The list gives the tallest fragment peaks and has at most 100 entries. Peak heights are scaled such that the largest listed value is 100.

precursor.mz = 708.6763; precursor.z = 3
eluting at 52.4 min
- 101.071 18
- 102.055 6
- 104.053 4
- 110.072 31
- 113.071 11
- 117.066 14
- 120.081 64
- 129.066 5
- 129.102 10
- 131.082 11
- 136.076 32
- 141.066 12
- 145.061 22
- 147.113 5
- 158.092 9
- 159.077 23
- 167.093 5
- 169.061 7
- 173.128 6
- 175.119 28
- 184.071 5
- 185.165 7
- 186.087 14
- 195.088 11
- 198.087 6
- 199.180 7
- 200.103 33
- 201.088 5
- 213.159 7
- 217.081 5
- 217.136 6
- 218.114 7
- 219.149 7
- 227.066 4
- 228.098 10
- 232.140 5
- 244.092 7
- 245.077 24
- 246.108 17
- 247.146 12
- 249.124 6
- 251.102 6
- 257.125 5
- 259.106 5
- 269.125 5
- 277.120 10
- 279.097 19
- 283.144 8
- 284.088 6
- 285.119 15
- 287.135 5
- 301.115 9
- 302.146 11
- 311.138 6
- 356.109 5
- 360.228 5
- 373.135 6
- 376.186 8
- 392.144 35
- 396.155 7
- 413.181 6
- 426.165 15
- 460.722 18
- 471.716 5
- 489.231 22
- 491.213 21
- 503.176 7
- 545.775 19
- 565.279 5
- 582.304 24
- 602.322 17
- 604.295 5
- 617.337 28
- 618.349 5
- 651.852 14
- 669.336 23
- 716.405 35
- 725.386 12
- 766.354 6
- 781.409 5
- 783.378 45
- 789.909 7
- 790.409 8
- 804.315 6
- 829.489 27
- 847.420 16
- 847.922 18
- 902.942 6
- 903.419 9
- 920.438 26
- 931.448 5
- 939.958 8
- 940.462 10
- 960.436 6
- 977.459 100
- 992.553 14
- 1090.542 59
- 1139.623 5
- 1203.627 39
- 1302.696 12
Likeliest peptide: SGTGQDEFVIIGHNSPFYR, near certain
Modified residues: none; Chemical formula: C95H138N26O30; Intensity explained: 77%; Backbone bonds with an ion: 14 of 18; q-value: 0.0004; From protein: GH20802p (Dmel\CG2233, Q9W3L4); Species: Drosophila melanogaster; Observed mass: 2123.007 Da; Residues the ladder does not order: S1-G2, G4-Q5, P16-Y18
Assigned peaks: 977.459 is y8 | 120.081 is Imm-F | 1090.542 is y9 | 783.378 is y6 | 1203.627 is y10 | 392.144 is int(DEF) | 136.076 is Imm-Y | 110.072 is Imm-H | 175.119 is y1 | 920.438 is y7 | 582.304 is y4 | 245.077 is int(DE) | 159.077 is int(GT) | 669.336 is y5 | 145.061 is b2 | 489.231 is y8++ | 491.213 is int(DEFV) | 545.775 is y9++ | 847.922 is y14++ M+1 | 460.722 is y7++ | 101.071 is Imm-Q | 246.108 is b3 | 602.322 is y10++ | 847.420 is y14++ | 285.119 is b4-H2O | 117.066 is a2 | 651.852 is y11++ | 186.087 is int(GQ) | 1302.696 is y11 | 141.066 is int(GT-H2O) | 725.386 is y12++ | 247.146 is int(FV) | 195.088 is int(GH) | 131.082 is int(GT-CO) | 940.462 is y16++ M+1 | 277.120 is int(EF) | 228.098 is b3-H2O | 903.419 is y7-NH3 | 158.092 is y1-NH3 | 301.115 is int(GQD) | 939.958 is y16++ | 283.144 is y4-NH3++ | 790.409 is y13++ M+1 | 376.186 is int(EFV) | 218.114 is a3 | 219.149 is int(FV-CO) | 185.165 is int(VI-CO) | 789.909 is y13++ | 244.092 is int(QD) | 213.159 is int(VI) | 311.138 is int(FY) | 960.436 is y8-NH3 | 373.135 is int(QDE) | 766.354 is y6-NH3 | 102.055 is Imm-E | 413.181 is b5-H2O | 804.315 is b8-H2O | 249.124 is int(EF-CO) | 902.942 is y15-NH3++ | 259.106 is int(EF-H2O) | 167.093 is int(GH-CO) | 360.228 is int(FVI) | 287.135 is int(TGQ) | 931.448 is y16-NH3++ | 269.125 is int(TGQ-H2O) | 217.081 is int(DE-CO) | 565.279 is y4-NH3 | 227.066 is int(DE-H2O)
Another precursor seems to contribute: YDFYLVSQQVR (2+, m/z 709.36): 279.097 is b2 | 426.165 is b3 | 617.337 is y5 | 716.405 is y6 | 829.489 is y7 | 992.553 is y8 | 1139.623 is y9

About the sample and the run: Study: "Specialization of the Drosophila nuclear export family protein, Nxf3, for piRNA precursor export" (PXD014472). The specimen is from Drosophila melanogaster. Sample conditions: strain: w1118; material: ovary; genotype: wild type (control); time: 3-5 days old; treatment: Nxf3 immunoprecipitation; extract: anti-Nxf3 immunoprecipitate, on-bead trypsin digest. The peptides come from proteins digested with trypsin. Fragment spectra were generated by HCD and measured on Q Exactive HF.